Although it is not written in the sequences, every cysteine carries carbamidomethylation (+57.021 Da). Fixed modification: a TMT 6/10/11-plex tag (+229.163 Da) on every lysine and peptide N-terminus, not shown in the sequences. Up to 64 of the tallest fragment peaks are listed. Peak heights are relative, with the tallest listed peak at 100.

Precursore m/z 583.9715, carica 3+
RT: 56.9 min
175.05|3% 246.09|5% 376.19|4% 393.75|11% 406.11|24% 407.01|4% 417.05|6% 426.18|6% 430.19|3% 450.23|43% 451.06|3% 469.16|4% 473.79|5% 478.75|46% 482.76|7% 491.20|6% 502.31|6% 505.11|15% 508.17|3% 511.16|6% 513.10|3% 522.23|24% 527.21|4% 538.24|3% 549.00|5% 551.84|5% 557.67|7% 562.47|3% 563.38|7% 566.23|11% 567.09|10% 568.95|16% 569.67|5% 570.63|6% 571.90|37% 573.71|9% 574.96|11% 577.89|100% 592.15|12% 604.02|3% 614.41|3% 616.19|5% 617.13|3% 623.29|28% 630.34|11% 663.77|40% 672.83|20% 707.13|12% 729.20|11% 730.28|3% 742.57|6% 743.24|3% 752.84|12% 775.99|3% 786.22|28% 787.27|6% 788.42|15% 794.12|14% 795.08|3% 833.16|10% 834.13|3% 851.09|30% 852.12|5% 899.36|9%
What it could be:
1. VTADIGLGSDSVCAR, probability 0.99
Mods: only the fixed ones | Formula: C69[13C]4H125N20[15N]O26S | Calculated mass: 1748.8930 Da | Precursor mass error: -0.2 ppm | Bonds covered: 12 of 14 | Source protein: Rho guanine nucleotide exchange factor 7 (Arhgef7, Q9ES28) | Position in protein: 110-124 | Neutral mass: 1748.893 Da | Residues whose order the peaks leave open: V1-T2, A3-D4
Assignments:
175.05|3%(y1) 246.09|5%(y2) 376.19|4%(?) 393.75|11%(b6²⁺) 406.11|24%(y3) 407.01|4%(y3 M+1) 417.05|6%(?) 426.18|6%(y8²⁺) 430.19|3%(b2) 450.23|43%(b7²⁺) 451.06|3%(?) 469.16|4%(?) 473.79|5%(?) 478.75|46%(b8²⁺) 482.76|7%(y9²⁺) 491.20|6%(?) 502.31|6%(?) 505.11|15%(y4) 508.17|3%(?) 511.16|6%(y10²⁺) 513.10|3%(?) 522.23|24%(b9²⁺) 527.21|4%(?) 538.24|3%(?) 549.00|5%(?) 551.84|5%(?) 557.67|7%(?) 562.47|3%(?) 563.38|7%(?) 566.23|11%(?) 567.09|10%(?) 568.95|16%(?) 569.67|5%(?) 570.63|6%(?) 571.90|37%(?) 573.71|9%(?) 574.96|11%(?) 577.89|100%(precursor-H2O³⁺) 592.15|12%(y5) 604.02|3%(?) 614.41|3%(?) 616.19|5%(b4) 617.13|3%(?) 623.29|28%(b11²⁺) 630.34|11%(?) 663.77|40%(b12-H2O²⁺) 672.83|20%(b12²⁺) 707.13|12%(y6) 729.20|11%(b5) 730.28|3%(b5 M+1) 742.57|6%(?) 743.24|3%(?) 752.84|12%(b13²⁺) 775.99|3%(?) 786.22|28%(b6) 787.27|6%(b6 M+1) 788.42|15%(b14²⁺) 794.12|14%(y7) 795.08|3%(y7 M+1) 833.16|10%(y8-H2O) 834.13|3%(?) 851.09|30%(y8) 852.12|5%(y8 M+1) 899.36|9%(b7)

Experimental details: Source organism: Mus musculus. Digestion was done with trypsin. The technique used to fragment the peptides was CID. Low-resolution MS/MS; allow 0.5 m/z on fragment masses.